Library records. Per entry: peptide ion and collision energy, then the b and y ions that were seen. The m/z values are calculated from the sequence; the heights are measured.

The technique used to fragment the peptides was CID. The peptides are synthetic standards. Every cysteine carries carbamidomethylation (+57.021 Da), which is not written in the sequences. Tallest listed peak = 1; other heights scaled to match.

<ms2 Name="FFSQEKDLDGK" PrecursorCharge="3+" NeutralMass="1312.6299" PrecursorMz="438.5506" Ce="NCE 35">
<mz_values>147.113 160.084 204.134 274.140 295.144 319.161 338.187 382.176 384.190 402.709 432.245 441.703 466.738 498.245 510.235 510.254 547.272 555.759 583.788 584.269 639.277 675.367 767.372 804.410 882.399 932.468 995.483</mz_values>
<intensity_values>0.01 0.01 0.14 0.01 0.10 0.01 0.01 0.01 0.01 0.01 0.02 0.01 0.01 0.01 1.00 1.00 0.06 0.11 0.35 0.35 0.01 0.01 0.01 0.01 0.01 0.01 0.01</intensity_values>
<ion>"y1" "y3(2+)" "y2" "y5(2+)" "b2" "y3" "y6(2+)" "b3" "b6(2+)" "y7(2+)" "y4" "b7(2+)" "y8(2+)" "b8(2+)" "b4" "y9(2+)" "y5" "b9(2+)" "y10(2+)" "b10(2+)" "b5" "y6" "b6" "y7" "b7" "y8" "b8"</ion>
</ms2>

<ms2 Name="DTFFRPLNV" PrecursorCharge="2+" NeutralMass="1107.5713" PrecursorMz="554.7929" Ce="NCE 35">
<mz_values>217.082 232.129 345.213 364.150 373.221 439.232 442.266 446.756 496.253 497.279 511.219 598.367 667.320 745.436 764.373 877.457 892.504 991.500 993.552</mz_values>
<intensity_values>0.07 0.08 0.02 0.07 0.02 0.07 0.50 0.19 1.00 0.39 0.12 0.29 0.43 0.39 0.01 0.17 0.26 0.07 0.03</intensity_values>
<ion>"b2" "y2" "y3" "b3" "y6(2+)" "b7(2+)" "y4" "y7(2+)" "b8(2+)" "y8(2+)" "b4" "y5" "b5" "y6" "b6" "b7" "y7" "b8" "y8"</ion>
</ms2>

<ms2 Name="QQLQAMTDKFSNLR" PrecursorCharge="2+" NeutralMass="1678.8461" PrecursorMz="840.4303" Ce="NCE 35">
<mz_values>257.124 288.203 370.208 402.246 440.238 489.278 498.267 522.761 556.282 569.304 591.800 596.295 636.346 655.830 696.832 700.345 712.372 753.375 764.441 776.401 801.392 879.468 916.419 980.516 1044.514 1111.556 1182.594 1191.583 1278.615 1310.652 1392.658 1423.736 1505.742</mz_values>
<intensity_values>0.05 0.10 0.14 0.06 0.02 0.36 0.04 0.02 0.04 0.05 0.08 0.03 0.47 0.14 0.02 0.07 0.69 0.05 1.00 0.52 0.11 0.35 0.09 0.66 0.03 0.55 0.67 0.07 0.03 0.28 0.04 0.31 0.07</intensity_values>
<ion>"b2" "y2" "b3" "y3" "y7(2+)" "y4" "b4" "b9(2+)" "y9(2+)" "b5" "y10(2+)" "b10(2+)" "y5" "y11(2+)" "b12(2+)" "b6" "y12(2+)" "b13(2+)" "y6" "y13(2+)" "b7" "y7" "b8" "y8" "b9" "y9" "y10" "b10" "b11" "y11" "b12" "y12" "b13"</ion>
</ms2>

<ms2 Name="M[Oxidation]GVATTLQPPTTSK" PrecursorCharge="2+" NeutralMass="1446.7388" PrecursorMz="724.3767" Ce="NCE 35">
<mz_values>205.064 234.145 304.133 335.193 375.170 379.706 436.240 436.248 476.217 486.772 533.293 572.814 577.265 622.348 630.346 650.859 690.349 758.404 818.408 871.488 915.460 972.536 1012.513 1073.584 1113.561 1144.621 1214.609 1243.689 1300.711 1301.641</mz_values>
<intensity_values>0.01 0.01 0.09 0.02 0.03 0.01 0.01 0.01 0.03 0.01 0.02 0.01 0.03 0.01 1.00 0.01 0.07 0.13 0.44 0.10 0.01 0.12 0.01 0.14 0.02 0.26 0.01 0.01 0.01 0.02</intensity_values>
<ion>"b2" "y2" "b3" "y3" "b4" "y7(2+)" "y4" "y8(2+)" "b5" "y9(2+)" "y5" "y11(2+)" "b6" "y12(2+)" "y6" "y13(2+)" "b7" "y7" "b8" "y8" "b9" "y9" "b10" "y10" "b11" "y11" "b12" "y12" "y13" "b13"</ion>
</ms2>

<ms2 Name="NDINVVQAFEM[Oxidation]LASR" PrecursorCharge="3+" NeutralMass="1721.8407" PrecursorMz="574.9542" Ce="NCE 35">
<mz_values>167.098 175.119 230.077 262.151 297.157 333.188 343.161 361.679 435.213 446.272 457.204 470.731 534.761 556.273 584.295 593.308 655.341 690.851 722.350 747.393 783.400 854.437 869.419 940.456 1001.505 1068.514 1130.548 1277.583 1390.667</mz_values>
<intensity_values>0.01 0.07 0.10 0.87 0.08 0.47 0.23 0.08 0.31 0.29 0.13 0.28 0.82 1.00 0.33 0.29 0.49 0.27 0.55 0.46 0.27 0.37 0.23 0.26 0.08 0.08 0.03 0.07 0.01</intensity_values>
<ion>"y3(2+)" "y1" "b2" "y2" "y5(2+)" "y3" "b3" "y6(2+)" "y7(2+)" "y4" "b4" "y8(2+)" "y9(2+)" "b5" "y10(2+)" "y5" "b6" "y12(2+)" "y6" "y13(2+)" "b7" "b8" "y7" "y8" "b9" "y9" "b10" "b11" "b12"</ion>
</ms2>

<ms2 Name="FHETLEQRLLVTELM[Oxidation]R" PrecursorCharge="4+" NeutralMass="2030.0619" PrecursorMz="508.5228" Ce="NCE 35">
<mz_values>175.119 218.123 258.116 282.644 285.135 322.154 333.168 347.842 379.179 382.702 382.894 385.537 414.177 423.231 425.580 435.238 439.244 443.209 456.254 468.594 495.786 515.225 521.259 532.951 564.281 570.646 573.837 577.801 582.985 619.657 628.309 634.343 637.866 665.329 683.878 702.387 734.401 757.352 764.397 798.923 855.465 877.481 990.565 1041.511 1154.595</mz_values>
<intensity_values>0.05 0.04 0.19 0.02 0.07 0.14 0.45 0.01 0.04 0.08 0.08 0.02 0.07 0.19 0.03 0.37 0.01 0.07 0.29 0.04 0.15 0.09 0.03 0.06 0.27 0.14 0.01 0.13 0.07 0.02 0.06 0.66 0.04 0.25 1.00 0.03 0.12 0.06 0.05 0.21 0.01 0.01 0.01 0.01 0.01</intensity_values>
<ion>"y1" "y3(2+)" "b4(2+)" "y4(2+)" "b2" "y2" "y5(2+)" "b8(3+)" "b6(2+)" "y6(2+)" "y9(3+)" "b9(3+)" "b3" "b10(3+)" "y10(3+)" "y3" "y7(2+)" "b7(2+)" "b11(3+)" "y11(3+)" "y8(2+)" "b4" "b8(2+)" "b13(3+)" "y4" "b14(3+)" "y9(2+)" "b9(2+)" "y14(3+)" "b15(3+)" "b5" "b10(2+)" "y10(2+)" "y5" "b11(2+)" "y11(2+)" "b12(2+)" "b6" "y6" "b13(2+)" "b14(2+)" "y7" "y8" "b8" "b9"</ion>
</ms2>

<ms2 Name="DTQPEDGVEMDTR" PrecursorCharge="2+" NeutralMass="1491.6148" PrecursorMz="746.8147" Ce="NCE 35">
<mz_values>217.082 276.167 345.140 391.194 404.187 442.193 522.234 526.222 571.236 574.748 638.777 651.277 686.263 689.301 750.345 807.367 842.353 922.393 971.395 1051.436 1102.436 1148.489 1217.463 1276.547 1318.510</mz_values>
<intensity_values>0.01 0.06 0.05 0.04 0.01 0.01 0.06 0.01 0.01 0.22 0.18 0.19 0.05 0.01 0.01 0.12 0.08 0.07 0.04 0.02 0.03 1.00 0.03 0.01 0.01</intensity_values>
<ion>"b2" "y2" "b3" "y3" "y7(2+)" "b4" "y4" "y9(2+)" "b5" "y10(2+)" "y11(2+)" "y5" "b6" "y12(2+)" "y6" "y7" "b8" "y8" "b9" "y9" "b10" "y10" "b11" "y11" "b12"</ion>
</ms2>

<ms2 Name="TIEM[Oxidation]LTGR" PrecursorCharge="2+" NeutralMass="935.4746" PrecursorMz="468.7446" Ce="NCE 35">
<mz_values>175.119 215.139 232.140 297.157 333.188 344.182 361.679 418.221 446.272 491.217 593.308 604.301 705.349 722.350 762.370 835.434</mz_values>
<intensity_values>0.01 0.25 0.15 0.01 0.15 0.07 0.31 0.04 0.10 0.04 0.15 0.06 0.07 1.00 0.01 0.01</intensity_values>
<ion>"y1" "b2" "y2" "y5(2+)" "y3" "b3" "y6(2+)" "y7(2+)" "y4" "b4" "y5" "b5" "b6" "y6" "b7" "y7"</ion>
</ms2>

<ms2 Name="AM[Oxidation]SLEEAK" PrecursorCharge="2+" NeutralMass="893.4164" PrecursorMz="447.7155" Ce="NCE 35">
<mz_values>147.113 218.150 219.080 295.163 306.112 338.679 347.193 412.197 419.196 476.235 548.238 589.319 676.351 677.281 748.318 823.387</mz_values>
<intensity_values>0.08 0.12 0.22 0.01 0.05 0.02 0.05 0.24 0.05 0.10 0.02 0.11 1.00 0.27 0.05 0.01</intensity_values>
<ion>"y1" "y2" "b2" "y5(2+)" "b3" "y6(2+)" "y3" "y7(2+)" "b4" "y4" "b5" "y5" "y6" "b6" "b7" "y7"</ion>
</ms2>

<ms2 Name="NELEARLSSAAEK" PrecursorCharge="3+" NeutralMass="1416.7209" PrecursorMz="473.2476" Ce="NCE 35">
<mz_values>138.581 147.113 174.100 209.618 244.093 253.134 276.155 296.650 347.193 353.193 357.177 357.182 413.725 418.230 431.243 457.241 466.762 486.219 500.757 505.262 531.283 536.275 557.257 571.794 587.825 592.294 636.315 652.346 705.378 713.358 826.442 861.479 913.474 932.516 1000.506 1071.543 1142.580</mz_values>
<intensity_values>0.01 0.01 0.01 0.01 0.10 0.01 0.01 0.01 0.01 0.01 0.05 0.05 0.01 0.01 0.01 0.01 0.09 0.01 0.01 0.02 0.16 0.01 0.01 0.01 1.00 0.02 0.01 0.05 0.01 0.01 0.01 0.01 0.01 0.01 0.01 0.01 0.01</intensity_values>
<ion>"y2(2+)" "y1" "y3(2+)" "y4(2+)" "b2" "y5(2+)" "y2" "y6(2+)" "y3" "y7(2+)" "b3" "b6(2+)" "b7(2+)" "y4" "y8(2+)" "b8(2+)" "y9(2+)" "b4" "b9(2+)" "y5" "y10(2+)" "b10(2+)" "b5" "b11(2+)" "y11(2+)" "y6" "b12(2+)" "y12(2+)" "y7" "b6" "b7" "y8" "b8" "y9" "b9" "b10" "b11"</ion>
</ms2>

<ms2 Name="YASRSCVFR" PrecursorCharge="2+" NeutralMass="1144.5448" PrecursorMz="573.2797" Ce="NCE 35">
<mz_values>175.119 235.108 283.140 291.147 322.140 322.187 334.663 363.155 412.690 412.713 421.256 456.229 478.241 486.224 491.748 581.286 668.318 725.304 824.372 824.420 911.452 971.440 982.489</mz_values>
<intensity_values>0.32 0.24 0.04 0.01 0.17 0.17 0.02 0.06 0.09 0.09 0.20 0.18 0.28 0.07 0.11 0.17 0.82 0.13 0.45 0.45 0.02 1.00 0.05</intensity_values>
<ion>"y1" "b2" "b5(2+)" "y4(2+)" "b3" "y2" "y5(2+)" "b6(2+)" "b7(2+)" "y6(2+)" "y3" "y7(2+)" "b4" "b8(2+)" "y8(2+)" "y4" "y5" "b6" "b7" "y6" "y7" "b8" "y8"</ion>
</ms2>

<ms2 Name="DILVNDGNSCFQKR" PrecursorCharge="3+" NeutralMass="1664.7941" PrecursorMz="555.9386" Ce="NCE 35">
<mz_values>175.119 216.140 229.118 289.674 303.214 342.202 413.205 441.271 470.227 498.738 578.341 613.273 662.807 670.341 719.349 738.372 746.348 775.891 841.405 928.437 939.447</mz_values>
<intensity_values>0.01 0.01 0.18 0.01 0.01 0.09 0.02 0.07 0.01 0.03 0.01 0.30 0.49 0.01 1.00 0.01 0.01 0.01 0.01 0.01 0.01</intensity_values>
<ion>"y1" "y3(2+)" "b2" "y4(2+)" "y2" "b3" "y6(2+)" "b4" "y7(2+)" "y8(2+)" "y4" "y10(2+)" "y11(2+)" "b6" "y12(2+)" "y5" "b13(2+)" "y13(2+)" "b8" "b9" "y7"</ion>
</ms2>

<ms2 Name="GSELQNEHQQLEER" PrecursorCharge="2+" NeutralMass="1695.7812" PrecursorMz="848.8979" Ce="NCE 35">
<mz_values>274.103 304.162 387.187 433.204 448.199 470.236 512.228 515.246 534.757 546.288 576.257 591.779 629.289 674.347 712.350 758.332 802.405 820.387 895.390 939.464 1023.449 1068.507 1151.508 1182.550 1264.592 1310.608 1393.634 1522.677</mz_values>
<intensity_values>0.04 0.17 0.12 0.17 0.03 0.08 0.10 0.10 0.03 0.33 0.01 0.09 0.10 0.43 0.19 0.16 0.68 0.06 0.34 1.00 0.43 0.27 0.20 0.76 0.33 0.15 0.24 0.20</intensity_values>
<ion>"b3" "y2" "b4" "y3" "b8(2+)" "y7(2+)" "b9(2+)" "b5" "y8(2+)" "y4" "b10(2+)" "y9(2+)" "b6" "y5" "y11(2+)" "b7" "y6" "y13(2+)" "b8" "y7" "b9" "y8" "b10" "y9" "b11" "y10" "b12" "b13"</ion>
</ms2>

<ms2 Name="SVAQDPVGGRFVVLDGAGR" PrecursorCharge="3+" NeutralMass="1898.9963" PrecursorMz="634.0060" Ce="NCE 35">
<mz_values>187.108 232.140 238.117 258.145 294.659 303.178 344.193 360.199 386.203 467.261 475.226 484.251 501.230 545.312 557.786 573.823 588.310 598.283 602.333 607.320 651.867 656.854 687.378 697.352 700.394 713.396 754.373 757.907 786.447 799.420 811.394 834.939 906.989 933.515 967.496 1089.616 1114.564 1146.638 1213.632 1302.728 1312.701 1514.807 1597.833</mz_values>
<intensity_values>0.04 0.01 0.01 0.03 0.02 0.04 0.02 0.09 0.09 0.04 0.25 0.07 0.20 0.08 0.16 0.13 0.46 0.31 0.21 0.25 0.05 0.20 0.30 0.11 1.00 0.24 0.04 0.83 0.13 0.11 0.07 0.11 0.05 0.03 0.03 0.01 0.01 0.01 0.01 0.01 0.01 0.01 0.01</intensity_values>
<ion>"b2" "y2" "y5(2+)" "b3" "y6(2+)" "y3" "y7(2+)" "y4" "b4" "y9(2+)" "y5" "b10(2+)" "b5" "y10(2+)" "b11(2+)" "y11(2+)" "y6" "b6" "y12(2+)" "b12(2+)" "y13(2+)" "b13(2+)" "y7" "b7" "y14(2+)" "b14(2+)" "b8" "y15(2+)" "y8" "b16(2+)" "b9" "b17(2+)" "y18(2+)" "y9" "b10" "y10" "b11" "y11" "b12" "y13" "b13" "y15" "b16"</ion>
</ms2>